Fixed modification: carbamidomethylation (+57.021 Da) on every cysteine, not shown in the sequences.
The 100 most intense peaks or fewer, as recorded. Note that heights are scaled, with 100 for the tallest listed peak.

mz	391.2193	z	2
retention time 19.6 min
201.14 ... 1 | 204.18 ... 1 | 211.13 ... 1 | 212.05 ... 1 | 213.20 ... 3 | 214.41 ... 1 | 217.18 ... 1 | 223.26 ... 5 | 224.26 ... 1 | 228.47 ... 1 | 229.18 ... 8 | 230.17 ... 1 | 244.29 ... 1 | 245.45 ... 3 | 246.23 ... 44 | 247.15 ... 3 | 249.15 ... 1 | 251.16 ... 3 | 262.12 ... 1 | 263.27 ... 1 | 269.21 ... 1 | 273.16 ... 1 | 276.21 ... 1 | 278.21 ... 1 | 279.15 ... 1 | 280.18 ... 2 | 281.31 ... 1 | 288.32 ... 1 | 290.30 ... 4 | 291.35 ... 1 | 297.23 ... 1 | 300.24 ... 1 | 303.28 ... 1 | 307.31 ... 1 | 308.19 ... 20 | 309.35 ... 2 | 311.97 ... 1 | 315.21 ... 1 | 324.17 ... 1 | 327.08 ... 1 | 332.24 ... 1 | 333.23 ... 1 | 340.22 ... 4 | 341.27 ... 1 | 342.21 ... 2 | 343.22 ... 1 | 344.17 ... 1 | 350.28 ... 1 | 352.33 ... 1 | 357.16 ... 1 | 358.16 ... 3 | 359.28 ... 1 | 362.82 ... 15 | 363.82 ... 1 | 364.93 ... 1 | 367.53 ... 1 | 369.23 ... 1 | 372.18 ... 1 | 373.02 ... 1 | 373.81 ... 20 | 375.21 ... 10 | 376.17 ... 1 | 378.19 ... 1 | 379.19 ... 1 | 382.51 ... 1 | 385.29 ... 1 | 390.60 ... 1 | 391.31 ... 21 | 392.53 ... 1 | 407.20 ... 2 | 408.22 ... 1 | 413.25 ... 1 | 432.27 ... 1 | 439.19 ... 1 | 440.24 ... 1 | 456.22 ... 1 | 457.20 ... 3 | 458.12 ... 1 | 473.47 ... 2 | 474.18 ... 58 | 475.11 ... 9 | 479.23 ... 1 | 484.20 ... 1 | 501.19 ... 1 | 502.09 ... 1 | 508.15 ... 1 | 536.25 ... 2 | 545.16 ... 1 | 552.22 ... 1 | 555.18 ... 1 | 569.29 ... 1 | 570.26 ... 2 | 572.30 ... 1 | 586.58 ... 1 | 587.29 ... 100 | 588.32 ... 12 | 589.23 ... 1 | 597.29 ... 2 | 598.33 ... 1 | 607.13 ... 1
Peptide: GHIVEAR 0.99
Mods: none | Chemical formula: C33H56N12O10 | Bonds covered: 5 of 6 | From protein: Pyridoxal 5'-phosphate synthase subunit PdxS (pdxS, P37527) | Position in protein: 85-91 | Neutral mass: 780.424 Da | Order taken from the database: A6-R7
Annotation: y2 = 246.23; b3 = 308.19; y3-NH3 = 358.16; y3-NH3 isotope = 359.28; y6^2 = 362.82; y3 = 375.21; y3 isotope = 376.17; b4 = 407.20; b4 isotope = 408.22; y4-NH3 = 457.20; y4-NH3 isotope = 458.12; y4 = 474.18; y4 isotope = 475.11; y5-NH3 = 570.26; y5 = 587.29; y5 isotope = 588.32

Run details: The sample comes from Bacillus subtilis subsp. subtilis NCIB 3610 = ATCC 6051 = DSM 10. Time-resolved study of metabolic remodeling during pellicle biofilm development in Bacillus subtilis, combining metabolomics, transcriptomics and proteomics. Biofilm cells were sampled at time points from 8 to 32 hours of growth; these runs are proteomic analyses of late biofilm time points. Recorded for this sample: strain: NCIB 3610; material: pellicle biofilm cells; time: 32 h. The protease used was trypsin. The fragments were produced by HCD. Fragment tolerance: 0.5 m/z.